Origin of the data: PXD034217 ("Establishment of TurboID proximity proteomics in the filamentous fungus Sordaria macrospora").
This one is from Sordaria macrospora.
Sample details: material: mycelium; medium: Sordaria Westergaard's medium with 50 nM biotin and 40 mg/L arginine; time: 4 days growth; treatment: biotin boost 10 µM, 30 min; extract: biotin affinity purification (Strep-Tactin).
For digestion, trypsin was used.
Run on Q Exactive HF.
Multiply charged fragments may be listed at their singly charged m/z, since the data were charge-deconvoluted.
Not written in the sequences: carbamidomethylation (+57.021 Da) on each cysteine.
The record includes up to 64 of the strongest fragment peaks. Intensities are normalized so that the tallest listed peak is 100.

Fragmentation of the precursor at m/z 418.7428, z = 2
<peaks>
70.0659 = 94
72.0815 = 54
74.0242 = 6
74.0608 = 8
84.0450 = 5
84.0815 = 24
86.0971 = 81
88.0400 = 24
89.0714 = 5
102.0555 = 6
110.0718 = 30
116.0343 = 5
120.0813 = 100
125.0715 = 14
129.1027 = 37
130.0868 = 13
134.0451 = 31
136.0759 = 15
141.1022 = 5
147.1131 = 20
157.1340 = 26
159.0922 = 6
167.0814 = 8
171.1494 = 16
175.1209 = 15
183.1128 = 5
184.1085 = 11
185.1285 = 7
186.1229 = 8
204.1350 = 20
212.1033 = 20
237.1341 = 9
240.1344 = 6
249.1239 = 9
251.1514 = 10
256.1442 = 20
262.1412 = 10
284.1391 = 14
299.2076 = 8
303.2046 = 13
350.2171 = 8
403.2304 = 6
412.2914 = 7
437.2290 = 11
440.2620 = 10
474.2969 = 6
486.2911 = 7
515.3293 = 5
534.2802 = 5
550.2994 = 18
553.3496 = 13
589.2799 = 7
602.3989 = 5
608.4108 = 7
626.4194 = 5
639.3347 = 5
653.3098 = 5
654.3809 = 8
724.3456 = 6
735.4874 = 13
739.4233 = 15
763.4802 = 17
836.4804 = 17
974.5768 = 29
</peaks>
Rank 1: PWLHVGK (95%)
Modified residues: none
Calculated monoisotopic mass: 835.4705 Da
Mass error: +0.7 ppm
Explained intensity: 49%
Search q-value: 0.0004
Protein: Glutamate dehydrogenase (SMACR_07546, A0A8S9A0U9)
Protein positions: 298-304
Organism: Sordaria macrospora
Order not fixed by the main ion series: none
Explained peaks: 70.0659 P immonium, 72.0815 V immonium, 84.0815 K-NH3 immonium, 86.0971 L/I immonium, 110.0718 H immonium, 129.1027 y1-H2O, 130.0868 y1-NH3, 147.1131 y1, 159.0922 W immonium, 186.1229 y2-H2O, 204.1350 y2, 256.1442 a2, 284.1391 b2, 303.2046 y3, 350.2171 internal LHV, 437.2290 internal WLH, 440.2620 y4, 534.2802 b4, 553.3496 y5, 739.4233 y6, 836.4804 p